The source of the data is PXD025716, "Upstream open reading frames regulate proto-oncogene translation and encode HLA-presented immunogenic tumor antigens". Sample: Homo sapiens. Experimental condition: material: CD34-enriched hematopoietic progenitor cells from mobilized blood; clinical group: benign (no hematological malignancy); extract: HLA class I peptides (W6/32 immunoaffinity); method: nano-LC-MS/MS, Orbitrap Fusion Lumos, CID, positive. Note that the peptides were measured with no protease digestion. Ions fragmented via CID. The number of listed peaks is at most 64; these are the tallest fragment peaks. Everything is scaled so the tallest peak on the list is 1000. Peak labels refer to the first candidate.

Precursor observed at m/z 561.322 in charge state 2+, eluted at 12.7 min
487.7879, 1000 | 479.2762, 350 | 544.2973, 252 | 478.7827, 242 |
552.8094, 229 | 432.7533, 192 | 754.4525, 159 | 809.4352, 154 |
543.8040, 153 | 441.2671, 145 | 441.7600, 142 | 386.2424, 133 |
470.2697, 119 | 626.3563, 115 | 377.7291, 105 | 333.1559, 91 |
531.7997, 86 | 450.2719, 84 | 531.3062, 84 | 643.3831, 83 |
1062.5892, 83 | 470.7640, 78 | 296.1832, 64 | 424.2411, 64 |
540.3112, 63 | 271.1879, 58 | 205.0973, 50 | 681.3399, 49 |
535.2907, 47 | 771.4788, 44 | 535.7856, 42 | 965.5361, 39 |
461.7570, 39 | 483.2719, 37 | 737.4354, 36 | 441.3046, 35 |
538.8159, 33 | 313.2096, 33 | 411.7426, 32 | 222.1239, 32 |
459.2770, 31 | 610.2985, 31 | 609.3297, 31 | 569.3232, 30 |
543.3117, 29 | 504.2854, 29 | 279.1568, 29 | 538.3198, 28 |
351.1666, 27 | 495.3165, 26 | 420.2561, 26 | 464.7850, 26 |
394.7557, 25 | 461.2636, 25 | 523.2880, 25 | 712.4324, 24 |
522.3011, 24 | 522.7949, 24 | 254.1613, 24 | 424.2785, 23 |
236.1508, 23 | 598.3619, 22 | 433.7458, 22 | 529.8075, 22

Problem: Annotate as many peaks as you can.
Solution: 205.0973 -> y2-H2O, 296.1832 -> b2-NH3, 313.2096 -> b2, 333.1559 -> y3-H2O, 351.1666 -> y3, 377.7291 -> b6-NH3++, 386.2424 -> b6++, 424.2785 -> b3-NH3, 441.2671 -> b7-H2O++, 441.3046 -> b3, 441.7600 -> b7-NH3++, 450.2719 -> b7++, 459.2770 -> KAMK internal, 470.2697 -> b8-NH3++, 478.7827 -> b8++, 483.2719 -> y8++, 495.3165 -> b4-NH3, 552.8094 -> p-NH3++, 610.2985 -> y5, 626.3563 -> b5-NH3, 643.3831 -> b5, 681.3399 -> y6, 754.4525 -> b6-NH3, 771.4788 -> b6, 809.4352 -> y7, 965.5361 -> y8

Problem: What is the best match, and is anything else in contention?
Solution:
  RRKAMKQGF - confident

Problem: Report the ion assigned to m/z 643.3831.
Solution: m/z 643.3831 = b5; the first 5 residues (RRKAM), charge 1+.

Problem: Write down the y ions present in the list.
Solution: y3, y5, y6, y7 and y8.

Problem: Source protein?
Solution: Septin-9 (SEPTIN9, Q9UHD8), residues 289 to 297.

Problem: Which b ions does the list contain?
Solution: b2, b3, b5, b6, b7 and b8.